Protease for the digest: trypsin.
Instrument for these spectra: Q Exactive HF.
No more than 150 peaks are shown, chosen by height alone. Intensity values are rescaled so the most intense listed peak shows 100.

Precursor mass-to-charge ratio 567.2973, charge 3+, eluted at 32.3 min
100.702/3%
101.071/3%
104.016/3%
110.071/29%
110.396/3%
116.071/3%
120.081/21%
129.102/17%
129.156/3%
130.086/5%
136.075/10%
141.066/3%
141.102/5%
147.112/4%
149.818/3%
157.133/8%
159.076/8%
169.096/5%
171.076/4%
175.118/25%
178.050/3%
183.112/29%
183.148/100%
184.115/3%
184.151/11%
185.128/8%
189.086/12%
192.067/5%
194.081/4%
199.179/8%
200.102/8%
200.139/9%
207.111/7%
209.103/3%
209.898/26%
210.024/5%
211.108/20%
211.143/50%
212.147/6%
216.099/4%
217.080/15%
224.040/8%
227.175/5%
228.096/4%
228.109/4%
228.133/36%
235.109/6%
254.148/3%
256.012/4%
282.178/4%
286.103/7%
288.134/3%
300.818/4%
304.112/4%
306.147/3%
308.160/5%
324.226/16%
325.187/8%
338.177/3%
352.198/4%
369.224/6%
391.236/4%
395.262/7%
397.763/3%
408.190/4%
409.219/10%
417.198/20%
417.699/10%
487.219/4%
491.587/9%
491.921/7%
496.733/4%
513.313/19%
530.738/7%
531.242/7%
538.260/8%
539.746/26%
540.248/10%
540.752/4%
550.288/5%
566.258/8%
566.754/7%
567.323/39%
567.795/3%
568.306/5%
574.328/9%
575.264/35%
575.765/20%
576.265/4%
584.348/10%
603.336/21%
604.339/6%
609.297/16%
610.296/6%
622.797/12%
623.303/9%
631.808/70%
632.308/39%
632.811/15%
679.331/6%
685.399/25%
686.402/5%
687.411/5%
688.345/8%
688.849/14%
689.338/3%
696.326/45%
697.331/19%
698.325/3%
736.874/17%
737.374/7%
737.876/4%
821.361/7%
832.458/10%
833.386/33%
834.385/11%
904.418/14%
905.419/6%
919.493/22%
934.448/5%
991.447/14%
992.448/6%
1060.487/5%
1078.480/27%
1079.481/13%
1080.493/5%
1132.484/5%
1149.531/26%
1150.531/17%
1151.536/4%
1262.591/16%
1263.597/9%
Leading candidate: LNPILASSAHSAEAYR
Match probability: 0.99
PTMs: none; Molecular formula: C74H118N22O24; Theoretical neutral mass: 1698.8689 Da; Intensity explained: 67%; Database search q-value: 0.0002; Observed mass: 1698.870 Da; Order taken from the database: L1-N2
Identified fragments: 175.118 = y1, 338.177 = y2, 409.219 = y3, 538.260 = y4, 609.297 = y5, 696.326 = y6, 833.386 = y7, 417.198 = y7²⁺, 904.418 = y8, 991.447 = y9, 1078.480 = y10, 539.746 = y10²⁺, 1149.531 = y11, 575.264 = y11²⁺, 1262.591 = y12, 631.808 = y12²⁺, 688.345 = y13²⁺, 736.874 = y14²⁺, 491.587 = y14³⁺, 228.133 = b2, 325.187 = b3, 408.190 = y7-H2O²⁺, 487.219 = y9-H2O²⁺, 1060.487 = y10-H2O, 530.738 = y10-H2O²⁺, 1132.484 = y11-NH3, 622.797 = y12-H2O²⁺, 679.331 = y13-H2O²⁺, 211.108 = b2-NH3, 308.160 = b3-NH3, 200.139 = a2, 141.066 = internal AS-H2O, 157.133 = internal LA-CO, 159.076 = internal AS, 183.148 = internal PI-CO, 185.128 = internal LA, 199.179 = internal IL-CO, 209.103 = internal AH, 211.143 = internal PI, 227.175 = internal IL, 324.226 = internal PIL, 395.262 = internal PILA, 110.071 = H immonium, 136.075 = Y immonium, 184.151 = internal PI-CO 13C, 212.147 = internal PI 13C, 417.699 = y7²⁺ 13C, 491.921 = y14³⁺ 13C, 531.242 = y10-H2O²⁺ 13C, 540.248 = y10²⁺ 13C, 540.752 = y10²⁺ 13C2, 575.765 = y11²⁺ 13C, 576.265 = y11²⁺ 13C2, 610.296 = y5 13C, 623.303 = y12-H2O²⁺ 13C, 632.308 = y12²⁺ 13C, 632.811 = y12²⁺ 13C2, 697.331 = y6 13C, 737.374 = y14²⁺ 13C, 737.876 = y14²⁺ 13C2, 834.385 = y7 13C, 905.419 = y8 13C, 992.448 = y9 13C, 1079.481 = y10 13C, 1080.493 = y10 13C2, 1150.531 = y11 13C, 1151.536 = y11 13C2, 1263.597 = y12 13C